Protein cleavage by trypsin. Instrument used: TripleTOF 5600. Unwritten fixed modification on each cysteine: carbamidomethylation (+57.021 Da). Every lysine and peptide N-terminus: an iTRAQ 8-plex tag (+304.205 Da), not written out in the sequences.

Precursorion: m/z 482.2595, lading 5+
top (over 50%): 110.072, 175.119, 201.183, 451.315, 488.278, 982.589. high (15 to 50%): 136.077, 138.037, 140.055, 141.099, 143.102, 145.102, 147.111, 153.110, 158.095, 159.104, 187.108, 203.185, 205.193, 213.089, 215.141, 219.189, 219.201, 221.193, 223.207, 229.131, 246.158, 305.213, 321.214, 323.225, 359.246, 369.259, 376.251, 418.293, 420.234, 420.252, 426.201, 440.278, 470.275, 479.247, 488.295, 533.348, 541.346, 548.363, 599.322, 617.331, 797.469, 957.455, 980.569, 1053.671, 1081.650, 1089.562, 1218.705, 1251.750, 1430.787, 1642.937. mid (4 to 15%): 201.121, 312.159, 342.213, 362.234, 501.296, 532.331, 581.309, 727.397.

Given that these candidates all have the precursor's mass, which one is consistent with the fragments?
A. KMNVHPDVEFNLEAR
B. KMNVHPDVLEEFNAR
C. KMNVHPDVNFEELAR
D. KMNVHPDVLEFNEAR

Pick C, KMNVHPDVNFEELAR. In terms of matched b and y ions, the counts are 9 for A, 9 for B, 11 for C and 9 for D.

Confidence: near certain, 99%
Fragment ions: 175.119: y1 | 246.158: y2 | 359.246: y3 | 488.278: y4 | 617.331: y5 | 369.259: b1++ | 982.589: b3 | 1081.650: b4 | 541.346: b4++ | 1218.705: b5 | 1430.787: b7 | 158.095: y1-NH3 | 229.131: y2-NH3 | 342.213: y3-NH3 | 470.275: y4-H2O | 599.322: y5-H2O | 532.331: b4-H2O++ | 1053.671: a4 | 426.201: PDVN internal | 110.072: immonium H | 305.213: tag ion